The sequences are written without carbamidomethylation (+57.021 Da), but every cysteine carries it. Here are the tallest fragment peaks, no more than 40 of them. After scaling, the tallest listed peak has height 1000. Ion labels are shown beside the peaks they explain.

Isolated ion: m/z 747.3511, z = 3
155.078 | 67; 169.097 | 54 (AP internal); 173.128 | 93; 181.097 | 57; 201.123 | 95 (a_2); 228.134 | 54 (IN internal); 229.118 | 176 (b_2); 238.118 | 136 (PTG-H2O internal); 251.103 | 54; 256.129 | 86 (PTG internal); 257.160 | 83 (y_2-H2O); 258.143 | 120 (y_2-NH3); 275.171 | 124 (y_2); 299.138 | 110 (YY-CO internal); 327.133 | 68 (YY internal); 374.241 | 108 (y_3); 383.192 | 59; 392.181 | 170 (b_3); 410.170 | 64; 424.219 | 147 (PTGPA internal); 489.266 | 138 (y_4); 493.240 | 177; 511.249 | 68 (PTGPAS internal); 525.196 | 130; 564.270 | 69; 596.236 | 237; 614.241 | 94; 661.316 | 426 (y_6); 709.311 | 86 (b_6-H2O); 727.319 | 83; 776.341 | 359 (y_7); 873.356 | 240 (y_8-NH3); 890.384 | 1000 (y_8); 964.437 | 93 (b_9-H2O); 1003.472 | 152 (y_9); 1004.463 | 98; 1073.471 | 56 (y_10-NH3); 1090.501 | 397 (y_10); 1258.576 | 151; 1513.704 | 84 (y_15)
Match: IDYYTAPTGPASINDGDDVQK
How sure: confident
Formula: C97H146N24O37
Monoisotopic mass: 2239.0281 Da
Mass error: +1.5 ppm
Intensity explained: 76%
Cleavages seen: 11 of 20
Source protein: DCG1 protein (SMACR_06924, A0A8S8ZVU8)
Position in protein: 81-101
Taxon: Sordaria macrospora

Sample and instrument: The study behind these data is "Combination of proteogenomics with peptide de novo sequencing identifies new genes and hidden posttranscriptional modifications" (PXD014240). In terms of species, the sample is from Sordaria macrospora. Conditions of this sample: strain: R19027 (wild type); genotype: wild type; genome: PRJNA391581; material: mycelium; time: 7 days; medium: BMM liquid medium; method: trypsin digestion, pH 8. For digestion, trypsin was used.